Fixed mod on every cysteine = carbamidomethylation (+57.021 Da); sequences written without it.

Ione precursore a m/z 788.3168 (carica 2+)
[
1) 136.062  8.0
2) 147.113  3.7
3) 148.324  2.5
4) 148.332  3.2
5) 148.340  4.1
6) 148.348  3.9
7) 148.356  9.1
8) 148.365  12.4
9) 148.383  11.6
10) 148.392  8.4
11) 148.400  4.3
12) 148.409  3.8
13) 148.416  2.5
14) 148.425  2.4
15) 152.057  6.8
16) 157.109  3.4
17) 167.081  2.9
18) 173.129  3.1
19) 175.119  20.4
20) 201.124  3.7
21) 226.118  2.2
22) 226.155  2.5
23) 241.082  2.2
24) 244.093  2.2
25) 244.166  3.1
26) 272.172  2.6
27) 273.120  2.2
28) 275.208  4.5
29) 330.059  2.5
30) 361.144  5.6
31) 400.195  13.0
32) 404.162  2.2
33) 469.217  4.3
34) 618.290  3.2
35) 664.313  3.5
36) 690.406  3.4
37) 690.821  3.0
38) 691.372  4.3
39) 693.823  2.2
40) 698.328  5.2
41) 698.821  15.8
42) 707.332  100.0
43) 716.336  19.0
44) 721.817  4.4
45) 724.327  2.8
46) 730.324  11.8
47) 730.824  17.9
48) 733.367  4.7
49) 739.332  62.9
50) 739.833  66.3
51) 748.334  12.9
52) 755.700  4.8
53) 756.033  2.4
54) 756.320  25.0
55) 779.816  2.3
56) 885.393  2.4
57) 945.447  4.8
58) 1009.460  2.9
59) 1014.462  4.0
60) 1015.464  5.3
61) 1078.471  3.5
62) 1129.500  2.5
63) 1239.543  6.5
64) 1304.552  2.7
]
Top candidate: no confident match
Observed mass: 1574.619 Da

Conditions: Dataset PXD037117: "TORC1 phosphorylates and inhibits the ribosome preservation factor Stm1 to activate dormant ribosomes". The study's record names Saccharomyces cerevisiae and Homo sapiens. MS/MS acquired on Orbitrap Fusion Lumos.